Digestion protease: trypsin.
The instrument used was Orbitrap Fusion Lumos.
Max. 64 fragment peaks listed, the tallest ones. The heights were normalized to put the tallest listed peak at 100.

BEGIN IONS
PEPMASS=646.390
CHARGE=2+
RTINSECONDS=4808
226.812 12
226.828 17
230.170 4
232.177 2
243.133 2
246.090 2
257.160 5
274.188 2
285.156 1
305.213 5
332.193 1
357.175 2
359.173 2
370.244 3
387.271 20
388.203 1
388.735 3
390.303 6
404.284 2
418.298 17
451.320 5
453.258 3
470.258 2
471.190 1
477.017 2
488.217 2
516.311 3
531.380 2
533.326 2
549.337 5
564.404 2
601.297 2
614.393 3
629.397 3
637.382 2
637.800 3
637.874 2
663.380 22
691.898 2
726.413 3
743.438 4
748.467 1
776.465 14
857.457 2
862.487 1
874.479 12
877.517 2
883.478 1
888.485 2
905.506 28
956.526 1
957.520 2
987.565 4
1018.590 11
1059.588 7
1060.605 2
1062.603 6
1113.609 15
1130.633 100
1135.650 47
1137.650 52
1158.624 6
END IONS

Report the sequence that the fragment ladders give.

Precursor m/z = 646.390, charge = 2+, neutral mass = 1290.765 Da.

y ions, from the C-terminus, starting at water plus a proton (19.018):
y2 274.188: +255.170 = a gap, perhaps R + V
y3 387.271: +113.083 = L/I
y4 516.311: +129.040 = E
y5 629.397: +113.086 = L/I
y6 743.438: +114.041 = N
y7 874.479: +131.041 = M
Whole peptide (MH+) minus the last y ion: 417.29 = L/I with the terminal +304.21

Starting from a proton (1.007), the b series reads from the N-terminus:
b1 418.298: +417.291 = L/I with the terminal +304.21
b2 549.337: +131.039 = M
b3 663.380: +114.043 = N
b4 776.465: +113.085 = L/I
b5 905.506: +129.041 = E
b6 1018.590: +113.084 = L/I
Last b ion to whole peptide (MH+, less water): 255.17 = a gap, perhaps R + V

Putting the steps together: [TMTpro]-LMNLEL<gap 255.170>. This is not a full sequence. Each L may be isoleucine.

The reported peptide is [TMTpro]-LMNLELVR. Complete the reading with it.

Gap 255.170 -> VR (255.170)
Peptide mass: 1290.765 Da (calculated).

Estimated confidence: 99%
Ion assignments: y2-NH3+ 257.160 | y2+ 274.188 | tag ion 305.213 | NLE internal 357.175 | MNL internal 359.173 | y3-NH3+ 370.244 | y3+ 387.271 | a1+ 390.303 | b1+ 418.298 | NLEL internal 470.258 | MNLE internal 488.217 | y4+ 516.311 | b2+ 549.337 | y5+ 629.397 | parent-H2O++ 637.382 | parent-NH3++ 637.874 | b3+ 663.380 | y6-NH3+ 726.413 | y6+ 743.438 | a4+ 748.467 | b4+ 776.465 | y7-NH3+ 857.457 | y7+ 874.479 | a5+ 877.517 | b5-NH3+ 888.485 | b5+ 905.506 | b6+ 1018.590